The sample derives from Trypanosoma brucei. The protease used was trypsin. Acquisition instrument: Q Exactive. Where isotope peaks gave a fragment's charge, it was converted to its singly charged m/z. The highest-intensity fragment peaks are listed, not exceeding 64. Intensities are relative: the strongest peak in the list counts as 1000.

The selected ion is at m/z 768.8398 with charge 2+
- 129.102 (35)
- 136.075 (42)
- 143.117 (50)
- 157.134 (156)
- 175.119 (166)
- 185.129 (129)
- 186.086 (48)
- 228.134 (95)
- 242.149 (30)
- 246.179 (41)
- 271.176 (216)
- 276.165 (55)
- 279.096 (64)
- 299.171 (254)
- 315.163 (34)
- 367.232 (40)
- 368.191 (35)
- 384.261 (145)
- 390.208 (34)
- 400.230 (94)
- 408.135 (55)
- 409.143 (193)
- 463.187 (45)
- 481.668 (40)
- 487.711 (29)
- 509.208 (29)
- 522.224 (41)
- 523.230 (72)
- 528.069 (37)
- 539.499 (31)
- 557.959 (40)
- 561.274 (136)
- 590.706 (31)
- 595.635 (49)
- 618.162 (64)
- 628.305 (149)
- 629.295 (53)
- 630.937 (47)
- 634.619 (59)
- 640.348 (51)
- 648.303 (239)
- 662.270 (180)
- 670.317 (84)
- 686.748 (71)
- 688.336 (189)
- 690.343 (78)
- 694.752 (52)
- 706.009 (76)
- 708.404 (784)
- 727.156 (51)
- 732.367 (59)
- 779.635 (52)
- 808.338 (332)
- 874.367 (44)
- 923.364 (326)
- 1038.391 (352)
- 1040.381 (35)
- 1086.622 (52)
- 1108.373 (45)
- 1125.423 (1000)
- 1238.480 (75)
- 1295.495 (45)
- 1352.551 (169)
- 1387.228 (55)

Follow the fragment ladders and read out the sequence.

At charge 2+, a precursor m/z of 768.8398 gives a neutral mass of 1535.665 Da.

The y series goes from the C-terminus, and its starting value is water plus a proton (19.018):
y1 175.119: +156.101 = R
y2 276.165: +101.046 = T
y3 390.208: +114.043 = N
y5 561.274: +171.066 = tentatively G + N, order unknown
y6 648.303: +87.029 = S
y7 808.338: +160.035 = C(+57.02)
y8 923.364: +115.026 = D
y9 1038.391: +115.027 = D
y10 1125.423: +87.032 = S
y? 1352.551: +227.128 = tentatively A + R, or L/I + N, or Q + V, order unknown
MH+ minus the last y ion: 184.12 = tentatively A + L/I, order unknown

b ladder, starting at 1.007 for a proton, read from the N-terminus:
b2 185.129: +184.122 = tentatively A + L/I, order unknown
b3 242.149: +57.020 = G
b4 299.171: +57.022 = G

Across the two ladders, b 299.171 to the complement of y 1125.423: 113.09 = L/I

Partial sequence: <184.122>GGLSDDC[+57.0215]S<171.066>NTR. Each L may be isoleucine.

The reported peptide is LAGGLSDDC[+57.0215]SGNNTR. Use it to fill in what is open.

- LA: calculated 184.121, observed 184.122
- GN: calculated 171.064, observed 171.066
Its calculated mass is 1535.663 Da, and the precursor gives 1535.665.

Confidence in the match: confident, 99%
Annotated peaks: a(2) = 157.134, y(1) = 175.119, b(2) = 185.129, int. AGG = 186.086, int. GGL = 228.134, b(3) = 242.149, a(4) = 271.176, y(2) = 276.165, b(4) = 299.171, y(3) = 390.208, y(5) = 561.274, y(6) = 648.303, y(7) = 808.338, y(8) = 923.364, y(9) = 1038.391, y(10) = 1125.423, y(13) = 1352.551